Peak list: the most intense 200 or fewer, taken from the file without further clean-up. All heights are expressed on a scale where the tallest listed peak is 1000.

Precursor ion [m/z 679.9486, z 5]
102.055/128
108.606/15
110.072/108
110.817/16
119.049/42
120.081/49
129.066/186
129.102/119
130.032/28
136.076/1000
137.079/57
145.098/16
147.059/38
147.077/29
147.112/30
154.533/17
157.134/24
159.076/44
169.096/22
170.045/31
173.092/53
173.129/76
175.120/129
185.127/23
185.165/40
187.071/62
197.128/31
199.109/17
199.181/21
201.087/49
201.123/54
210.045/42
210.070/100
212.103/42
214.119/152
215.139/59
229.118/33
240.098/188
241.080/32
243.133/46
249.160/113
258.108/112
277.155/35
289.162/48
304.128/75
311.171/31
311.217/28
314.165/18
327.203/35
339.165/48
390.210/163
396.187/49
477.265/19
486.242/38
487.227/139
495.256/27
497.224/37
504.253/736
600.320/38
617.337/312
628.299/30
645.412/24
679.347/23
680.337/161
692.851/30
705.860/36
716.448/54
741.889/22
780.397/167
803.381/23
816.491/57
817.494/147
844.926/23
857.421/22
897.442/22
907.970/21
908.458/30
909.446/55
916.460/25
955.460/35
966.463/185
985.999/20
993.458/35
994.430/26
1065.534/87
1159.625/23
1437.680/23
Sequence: EQVGVIHGIAHC[+71.0371]IAFANKEELVGEYLNTNR
P(correct): 90%
Next best: n/a
Protein match: Enoyl-[acyl-carrier-protein] reductase [NADH] FabI (fabI, P54616) | Protein positions: 83-112 | Organism: Bacillus subtilis | Neutral mass: 3394.707 Da
Interpreted peaks:
175.120	y1
289.162	y2
390.210	y3
504.253	y4
617.337	y5
780.397	y6
909.446	y7
966.463	y8
1065.534	y9
258.108	b2
916.460	b17^2+
486.242	y4-H2O
487.227	y4-NH3
240.098	b2-H2O
241.080	b2-NH3
339.165	b3-H2O
396.187	b4-H2O
495.256	b5-H2O
741.889	b14-NH3^2+
102.055	a1
157.134	int IA-CO
159.076	int GE-CO
185.127	int IA
187.071	int GE
215.139	int EL-CO
243.133	int EL
249.160	int YL-CO
277.155	int YL
110.072	immonium H
120.081	immonium F
136.076	immonium Y
137.079	immonium Y isotope

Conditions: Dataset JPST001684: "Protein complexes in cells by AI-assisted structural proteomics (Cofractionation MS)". Sample from Bacillus subtilis subsp. subtilis str. 168. Sample details: strain: 168. Cleavage enzyme: trypsin. Data acquired on Q Exactive.